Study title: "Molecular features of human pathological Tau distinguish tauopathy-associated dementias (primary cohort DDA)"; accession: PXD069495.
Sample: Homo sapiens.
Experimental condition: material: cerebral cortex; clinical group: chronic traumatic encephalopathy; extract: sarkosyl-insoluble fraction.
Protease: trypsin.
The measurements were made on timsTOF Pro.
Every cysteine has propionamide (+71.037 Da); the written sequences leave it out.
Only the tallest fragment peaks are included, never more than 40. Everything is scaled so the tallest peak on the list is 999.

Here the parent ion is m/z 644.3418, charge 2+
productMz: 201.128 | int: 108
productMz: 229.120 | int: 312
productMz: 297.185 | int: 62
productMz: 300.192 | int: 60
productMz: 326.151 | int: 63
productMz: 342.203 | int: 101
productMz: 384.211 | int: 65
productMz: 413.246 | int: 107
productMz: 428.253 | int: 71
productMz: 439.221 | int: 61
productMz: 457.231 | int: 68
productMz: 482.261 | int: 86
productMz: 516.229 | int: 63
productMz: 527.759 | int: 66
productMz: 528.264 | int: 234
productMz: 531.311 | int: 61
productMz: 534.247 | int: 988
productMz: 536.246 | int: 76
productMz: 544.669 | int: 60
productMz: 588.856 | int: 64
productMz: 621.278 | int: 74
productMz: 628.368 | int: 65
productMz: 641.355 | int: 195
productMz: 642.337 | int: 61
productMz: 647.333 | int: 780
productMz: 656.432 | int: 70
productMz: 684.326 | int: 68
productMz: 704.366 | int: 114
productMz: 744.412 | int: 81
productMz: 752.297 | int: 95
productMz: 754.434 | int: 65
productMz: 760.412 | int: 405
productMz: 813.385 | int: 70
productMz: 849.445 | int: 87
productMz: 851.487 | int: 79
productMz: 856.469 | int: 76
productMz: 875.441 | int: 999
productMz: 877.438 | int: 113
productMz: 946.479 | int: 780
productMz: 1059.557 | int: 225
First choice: DLLADLIGCQR (confident)
PTMs: only the fixed ones | Elemental formula: C54H94N16O18S | Monoisotopic mass: 1286.6653 Da | Intensity explained: 71% | Bonds covered: 6 of 10 | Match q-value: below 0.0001 | Protein: Serine/threonine-protein kinase PRP4 homolog (PRP4K, Q13523) | Residues: 954-964 | Residues whose order the peaks leave open: D1-L2, G8-R11
Peak labels:
b2: 229.120
b3: 342.203
b4: 413.246
b5: 528.264
y4: 534.247
b6: 641.355
y5: 647.333
b7: 754.434
y6: 760.412
y7: 875.441
y8: 946.479
y9: 1059.557